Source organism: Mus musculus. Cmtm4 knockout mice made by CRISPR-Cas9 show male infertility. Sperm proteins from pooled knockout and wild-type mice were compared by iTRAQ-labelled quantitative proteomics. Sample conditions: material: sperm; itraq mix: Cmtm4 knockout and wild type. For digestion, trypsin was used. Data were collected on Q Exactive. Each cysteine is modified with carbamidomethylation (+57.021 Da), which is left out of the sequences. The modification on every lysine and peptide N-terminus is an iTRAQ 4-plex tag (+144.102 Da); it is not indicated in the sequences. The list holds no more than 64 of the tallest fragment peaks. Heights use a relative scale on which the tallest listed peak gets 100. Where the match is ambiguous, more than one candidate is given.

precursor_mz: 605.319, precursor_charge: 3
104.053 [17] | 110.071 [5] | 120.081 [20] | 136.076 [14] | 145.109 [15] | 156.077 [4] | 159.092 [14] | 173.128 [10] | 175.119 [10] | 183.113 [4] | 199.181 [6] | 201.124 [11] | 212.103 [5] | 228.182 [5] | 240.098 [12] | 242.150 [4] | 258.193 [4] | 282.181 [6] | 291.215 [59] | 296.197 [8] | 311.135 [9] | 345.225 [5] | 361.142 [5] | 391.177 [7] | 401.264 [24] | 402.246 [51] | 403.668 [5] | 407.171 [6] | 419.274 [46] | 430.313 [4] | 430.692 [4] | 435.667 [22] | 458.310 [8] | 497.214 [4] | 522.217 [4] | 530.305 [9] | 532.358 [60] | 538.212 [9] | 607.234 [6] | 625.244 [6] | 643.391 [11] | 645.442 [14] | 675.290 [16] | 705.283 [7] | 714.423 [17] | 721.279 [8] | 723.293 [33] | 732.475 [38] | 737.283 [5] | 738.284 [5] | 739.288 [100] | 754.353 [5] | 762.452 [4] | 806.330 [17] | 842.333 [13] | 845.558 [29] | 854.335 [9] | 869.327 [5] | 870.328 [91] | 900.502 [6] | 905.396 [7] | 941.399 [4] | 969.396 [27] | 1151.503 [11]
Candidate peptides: {"MDM(+15.99)SNMVLSLIQK": 0.55, "M(+15.99)DMSNMVLSLIQK": 0.40}
Peak identities for the leading candidate:
m/z 104.053: immonium M
m/z 145.109: cleaved tag
m/z 173.128: internal LS-CO
m/z 183.113: internal LS-H2O
m/z 201.124: internal LS
m/z 242.150: internal IQ
m/z 291.215: y1
m/z 391.177: b2
m/z 401.264: y2-H2O
m/z 402.246: y2-NH3
m/z 419.274: y2
m/z 532.358: y3
m/z 538.212: b3
m/z 607.234: b4-H2O
m/z 625.244: b4
m/z 645.442: y4
m/z 675.290: b5-CH4SO
m/z 721.279: b5-H2O
m/z 732.475: y5
m/z 739.288: b5
m/z 806.330: b6-CH4SO
m/z 842.333: a6
m/z 845.558: y6
m/z 870.328: b6
m/z 905.396: b7-CH4SO
m/z 941.399: a7
m/z 969.396: b7
m/z 1151.503: b9-H2O